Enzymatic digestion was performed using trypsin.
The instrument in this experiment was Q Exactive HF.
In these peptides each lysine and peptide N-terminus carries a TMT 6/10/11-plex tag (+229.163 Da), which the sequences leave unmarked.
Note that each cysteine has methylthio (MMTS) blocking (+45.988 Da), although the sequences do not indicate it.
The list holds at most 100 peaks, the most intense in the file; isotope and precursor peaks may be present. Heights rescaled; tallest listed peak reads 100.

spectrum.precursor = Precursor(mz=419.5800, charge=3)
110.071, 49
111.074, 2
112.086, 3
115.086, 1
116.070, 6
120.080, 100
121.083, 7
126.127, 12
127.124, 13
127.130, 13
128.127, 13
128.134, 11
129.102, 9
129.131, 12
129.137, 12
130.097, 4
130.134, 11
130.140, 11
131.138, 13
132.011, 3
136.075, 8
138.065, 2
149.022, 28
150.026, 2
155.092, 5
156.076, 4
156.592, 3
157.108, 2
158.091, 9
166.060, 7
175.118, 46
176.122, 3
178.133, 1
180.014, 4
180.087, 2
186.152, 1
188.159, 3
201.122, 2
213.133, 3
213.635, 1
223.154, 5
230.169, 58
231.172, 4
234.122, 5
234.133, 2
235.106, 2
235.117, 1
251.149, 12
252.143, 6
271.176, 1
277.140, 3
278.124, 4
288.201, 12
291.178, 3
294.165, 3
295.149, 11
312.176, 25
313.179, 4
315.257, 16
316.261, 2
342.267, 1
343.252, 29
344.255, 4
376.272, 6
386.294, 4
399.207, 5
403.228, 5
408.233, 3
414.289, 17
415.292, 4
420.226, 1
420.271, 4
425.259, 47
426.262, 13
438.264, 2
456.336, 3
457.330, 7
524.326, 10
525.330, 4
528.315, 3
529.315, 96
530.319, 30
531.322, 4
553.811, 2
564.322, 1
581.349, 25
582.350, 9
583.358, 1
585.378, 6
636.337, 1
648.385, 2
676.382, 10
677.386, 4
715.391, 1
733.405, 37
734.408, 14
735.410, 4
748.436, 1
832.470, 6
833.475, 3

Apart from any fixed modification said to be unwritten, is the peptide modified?
No.

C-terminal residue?
R, arginine.

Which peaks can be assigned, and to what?
175.118 -> y1 +R; 312.176 -> y2 +H; 156.592 -> y2(2+); 425.259 -> y3 +L; 213.133 -> y3(2+); 524.326 -> y4 +V; 581.349 -> y5 +G; 291.178 -> y5(2+); 343.252 -> b1 +L; 414.289 -> b2 +A; 529.315 -> b3 +D; 676.382 -> b4 +F; 733.405 -> b5 +G; 832.470 -> b6 +V; 157.108 -> y1-H2O; 158.091 -> y1-NH3; 294.165 -> y2-H2O; 295.149 -> y2-NH3; 408.233 -> y3-NH3; 564.322 -> y5-NH3; 715.391 -> b5-H2O; 315.257 -> a1; 386.294 -> a2; 648.385 -> a4; 223.154 -> int. LH-CO; 251.149 -> int. LH; 110.071 -> H immonium; 112.086 -> R-NH3 immonium; 120.080 -> F immonium; 230.169 -> cleaved tag; 126.127 -> tag reporter; 127.124 -> tag reporter; 127.130 -> tag reporter; 128.127 -> tag reporter; 128.134 -> tag reporter; 129.131 -> tag reporter; 129.137 -> tag reporter; 130.134 -> tag reporter; 130.140 -> tag reporter; 131.138 -> tag reporter; 111.074 -> H immonium+i; 121.083 -> F immonium+i; 176.122 -> y1+i; 213.635 -> y3(2+)+i; 231.172 -> cleaved tag+i; 313.179 -> y2+i; 316.261 -> a1+i; 344.255 -> b1+i; 415.292 -> b2+i; 426.262 -> y3+i; 525.330 -> y4+i; 530.319 -> b3+i; 531.322 -> b3+2i; 582.350 -> y5+i; 583.358 -> y5+2i; 677.386 -> b4+i; 734.408 -> b5+i; 735.410 -> b5+2i; 833.475 -> b6+i

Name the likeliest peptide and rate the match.
1. LADFGVLHR 99%